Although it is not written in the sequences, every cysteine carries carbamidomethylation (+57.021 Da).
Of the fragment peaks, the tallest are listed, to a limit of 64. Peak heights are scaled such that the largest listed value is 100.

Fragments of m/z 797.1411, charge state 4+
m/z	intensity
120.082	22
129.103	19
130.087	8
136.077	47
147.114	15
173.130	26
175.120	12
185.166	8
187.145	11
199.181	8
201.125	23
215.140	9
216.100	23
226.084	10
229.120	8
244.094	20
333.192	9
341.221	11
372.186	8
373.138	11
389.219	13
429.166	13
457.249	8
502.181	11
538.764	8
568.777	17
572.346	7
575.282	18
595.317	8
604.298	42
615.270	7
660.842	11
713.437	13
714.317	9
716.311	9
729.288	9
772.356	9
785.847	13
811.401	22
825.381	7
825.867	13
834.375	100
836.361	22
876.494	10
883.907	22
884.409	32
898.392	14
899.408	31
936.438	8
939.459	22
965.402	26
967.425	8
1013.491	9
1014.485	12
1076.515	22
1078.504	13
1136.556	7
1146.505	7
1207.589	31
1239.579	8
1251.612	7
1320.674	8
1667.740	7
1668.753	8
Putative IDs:
1. SLMASHSPPLDALVVPSEDYHQSEYVSAR	99%
Elemental formula: C139H213N37O47S
Calculated mass: 3184.5135 Da
Intensity explained: 57%
Bonds covered: 14 of 28
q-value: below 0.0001
From protein: Aminopeptidase P1 (APP1, F4JQH3)
Location: 10-38
Taxon: Arabidopsis thaliana
Observed mass: 3184.535 Da
Residues whose order the peaks leave open: S1-L2, M3-D11, S17-D19, S23-E24, Y25-V26, S27-A28
Annotated peaks:
120.082	22	?
129.103	19	?
130.087	8	?
136.077	47	imm(Y)
147.114	15	?
173.130	26	a2
175.120	12	y1
185.166	8	?
187.145	11	?
199.181	8	?
201.125	23	b2
215.140	9	?
216.100	23	int. QS
226.084	10	?
229.120	8	int. LD
244.094	20	?
333.192	9	y3
341.221	11	?
372.186	8	?
373.138	11	?
389.219	13	?
429.166	13	int. PSED
457.249	8	?
502.181	11	?
538.764	8	y9++
568.777	17	b11++
572.346	7	?
575.282	18	?
595.317	8	y5
604.298	42	b12++
615.270	7	?
660.842	11	b13++
713.437	13	?
714.317	9	?
716.311	9	?
729.288	9	int. PSEDYH
772.356	9	?
785.847	13	y13++
811.401	22	y7
825.381	7	y14-H2O++
825.867	13	y14-NH3++
834.375	100	y14++
836.361	22	?
876.494	10	?
883.907	22	y15++
884.409	32	y15++ isotope
898.392	14	?
899.408	31	?
936.438	8	?
939.459	22	y8
965.402	26	?
967.425	8	?
1013.491	9	?
1014.485	12	?
1076.515	22	y9
1078.504	13	?
1136.556	7	b11
1146.505	7	?
1207.589	31	b12
1239.579	8	y10
1251.612	7	?
1320.674	8	b13
1667.740	7	y14
1668.753	8	y14 isotope

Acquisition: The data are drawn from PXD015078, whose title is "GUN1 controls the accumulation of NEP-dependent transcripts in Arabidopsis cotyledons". Sample species: Arabidopsis thaliana. Soluble protein extracts from 6-day-old seedlings grown on plates with or without the plastid translation inhibitor lincomycin were analysed by DDA proteomics to find chloroplast transit peptide fragments. Wild type and gun1 mutants were compared; the runs here are wild type (Col-0) only. Sample details: strain: Col-0; genotype: wild type; material: seedlings (cotyledons); treatment: lincomycin; time: 6 days after sowing; extract: soluble protein fraction. The proteins underwent trypsin digestion. Instrument = Q Exactive.